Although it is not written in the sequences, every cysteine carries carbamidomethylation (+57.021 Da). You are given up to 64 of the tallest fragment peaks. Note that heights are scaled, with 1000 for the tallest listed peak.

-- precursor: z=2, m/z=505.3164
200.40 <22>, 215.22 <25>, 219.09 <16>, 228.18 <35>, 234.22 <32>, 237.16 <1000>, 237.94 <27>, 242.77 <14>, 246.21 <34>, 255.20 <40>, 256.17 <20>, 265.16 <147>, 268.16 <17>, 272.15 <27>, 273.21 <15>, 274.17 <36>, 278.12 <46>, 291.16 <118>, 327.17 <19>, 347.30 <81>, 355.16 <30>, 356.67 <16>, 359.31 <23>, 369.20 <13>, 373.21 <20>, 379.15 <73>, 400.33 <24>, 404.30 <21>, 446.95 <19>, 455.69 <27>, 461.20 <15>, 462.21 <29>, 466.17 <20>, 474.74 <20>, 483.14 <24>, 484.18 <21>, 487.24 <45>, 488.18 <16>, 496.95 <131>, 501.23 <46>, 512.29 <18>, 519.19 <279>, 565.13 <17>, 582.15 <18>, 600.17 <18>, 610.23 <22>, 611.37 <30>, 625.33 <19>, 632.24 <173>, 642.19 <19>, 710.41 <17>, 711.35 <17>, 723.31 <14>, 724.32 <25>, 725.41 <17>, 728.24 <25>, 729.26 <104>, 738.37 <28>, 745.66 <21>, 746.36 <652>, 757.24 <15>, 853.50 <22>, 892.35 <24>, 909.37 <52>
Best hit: RQNIILPR
How sure: high
Not ruled out: nothing close
Formula: C44H80N16O11
Calculated monoisotopic mass: 1008.6192 Da
Precursor error: -1.0 ppm
Explained intensity: 4%
Backbone bonds with an ion: 3 of 7
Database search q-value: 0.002
From protein: Plipastatin synthase subunit E (ppsE, O31827)
Residues: 970-977
Organism: Bacillus subtilis
Peaks accounted for: y2-NH3 (255.20); y2 (272.15); y5 (611.37); b6 (738.37); y7 (853.50)

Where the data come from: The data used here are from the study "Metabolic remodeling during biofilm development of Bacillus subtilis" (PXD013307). Taxon: Bacillus subtilis subsp. subtilis NCIB 3610 = ATCC 6051 = DSM 10. Recorded for this sample: strain: NCIB 3610; material: pellicle biofilm cells; time: 32 h. Cleaved with trypsin. MS2 fragmentation method: HCD. Fragment m/z values are accurate only to about 0.5.